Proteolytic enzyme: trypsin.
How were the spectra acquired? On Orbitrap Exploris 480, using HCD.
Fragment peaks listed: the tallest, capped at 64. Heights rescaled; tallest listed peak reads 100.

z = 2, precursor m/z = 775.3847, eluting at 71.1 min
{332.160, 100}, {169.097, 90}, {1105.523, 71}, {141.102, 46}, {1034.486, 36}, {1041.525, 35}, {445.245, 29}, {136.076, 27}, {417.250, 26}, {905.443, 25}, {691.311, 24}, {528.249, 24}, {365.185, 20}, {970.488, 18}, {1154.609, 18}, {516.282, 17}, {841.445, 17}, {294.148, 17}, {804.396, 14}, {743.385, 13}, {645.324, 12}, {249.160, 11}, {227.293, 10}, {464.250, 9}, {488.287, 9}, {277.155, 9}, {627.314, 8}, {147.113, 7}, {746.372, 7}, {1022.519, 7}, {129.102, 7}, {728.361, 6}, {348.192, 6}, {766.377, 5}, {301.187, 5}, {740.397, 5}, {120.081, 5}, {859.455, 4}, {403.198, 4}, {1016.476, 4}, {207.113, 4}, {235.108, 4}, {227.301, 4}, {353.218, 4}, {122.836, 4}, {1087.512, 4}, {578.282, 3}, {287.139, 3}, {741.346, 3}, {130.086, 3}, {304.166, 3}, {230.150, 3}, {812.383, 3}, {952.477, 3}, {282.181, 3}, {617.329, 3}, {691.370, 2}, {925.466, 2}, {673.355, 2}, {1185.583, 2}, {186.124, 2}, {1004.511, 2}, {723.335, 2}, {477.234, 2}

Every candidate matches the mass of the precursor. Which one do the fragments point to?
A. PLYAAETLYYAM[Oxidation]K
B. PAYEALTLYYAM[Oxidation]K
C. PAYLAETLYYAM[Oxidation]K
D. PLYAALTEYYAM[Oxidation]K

Answer C: PAYLAETLYYAM[Oxidation]K. Matched b and y ion counts: 16 for A, 14 for B, 18 for C and 12 for D.

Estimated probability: 99%
Annotation:
ion	m/z
y1-H2O+	129.102
y1-NH3+	130.086
Y immonium	136.076
a2+	141.102
y1+	147.113
b2+	169.097
AY-CO internal	207.113
y2-CH4SO+	230.150
AY internal	235.108
YL-CO internal	249.160
YL internal	277.155
y2+	294.148
y3-CH4SO+	301.187
a3+	304.166
b3+	332.160
AYL internal	348.192
y3+	365.185
a4+	417.250
b4+	445.245
y4-CH4SO+	464.250
YLAE internal	477.234
a5+	488.287
b5+	516.282
y4+	528.249
a6+	617.329
b6-H2O+	627.314
b6+	645.324
y5+	691.311
b7-H2O+	728.361
y6-CH4SO+	740.397
precursor-CH4SO++	743.385
b7+	746.372
precursor-H2O++	766.377
y6+	804.396
b8-H2O+	841.445
b8+	859.455
y7+	905.443
y8-CH4SO+	970.488
b9-H2O+	1004.511
y8-H2O+	1016.476
b9+	1022.519
y8+	1034.486
y9-CH4SO+	1041.525
y9-H2O+	1087.512
y9+	1105.523
y10-CH4SO+	1154.609
b10+	1185.583